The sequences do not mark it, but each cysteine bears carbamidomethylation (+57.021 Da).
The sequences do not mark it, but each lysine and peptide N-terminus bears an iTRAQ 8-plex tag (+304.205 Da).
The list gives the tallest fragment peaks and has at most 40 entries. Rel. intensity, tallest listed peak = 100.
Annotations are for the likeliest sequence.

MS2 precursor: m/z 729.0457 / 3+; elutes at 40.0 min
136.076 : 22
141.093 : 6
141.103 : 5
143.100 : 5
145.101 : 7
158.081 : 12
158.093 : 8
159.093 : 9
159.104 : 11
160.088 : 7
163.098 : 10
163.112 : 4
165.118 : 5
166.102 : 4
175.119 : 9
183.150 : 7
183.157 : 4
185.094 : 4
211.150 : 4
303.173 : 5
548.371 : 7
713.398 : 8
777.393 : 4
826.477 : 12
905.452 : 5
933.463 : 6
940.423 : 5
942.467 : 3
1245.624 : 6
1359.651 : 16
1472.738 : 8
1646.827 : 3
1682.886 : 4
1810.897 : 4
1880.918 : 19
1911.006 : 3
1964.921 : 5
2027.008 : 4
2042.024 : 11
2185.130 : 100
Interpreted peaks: 136.076 (immonium Y), 158.093 (y1-NH3), 175.119 (y1), 303.173 (y2), 713.398 (y6), 826.477 (y7), 905.452 (y15 2+), 933.463 (b14-NH3 2+), 1359.651 (b9), 1472.738 (b10), 1646.827 (y14), 1682.886 (b12), 2185.130 (precursor)
Best candidate: AYTGREFDDLPLAEQR [90%]
Modified residues: only the fixed ones; Bond coverage: 7 of 15; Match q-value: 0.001; Species: Mus musculus; Residues whose order the peaks leave open: T3-D9, P11-L12, A13-E14

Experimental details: Material from Mus musculus was analysed. The study seeks proteins that bind SOD1 oligomers (trimers) in mouse tissues. Purified SOD1 proteins were coupled to magnetic beads and used as bait in pull-downs from wild-type mouse brain, spinal cord and skeletal muscle lysates, and bound proteins were identified by mass spectrometry; the runs here cover spinal cord and skeletal muscle pull-downs with two SOD1 mutant baits. The sample: genotype: wild type; material: skeletal muscle; extract: bead-bound proteins from SOD1 pull-down. Proteolysis was carried out with trypsin. What were the spectra measured on? 5800 TOF/TOF.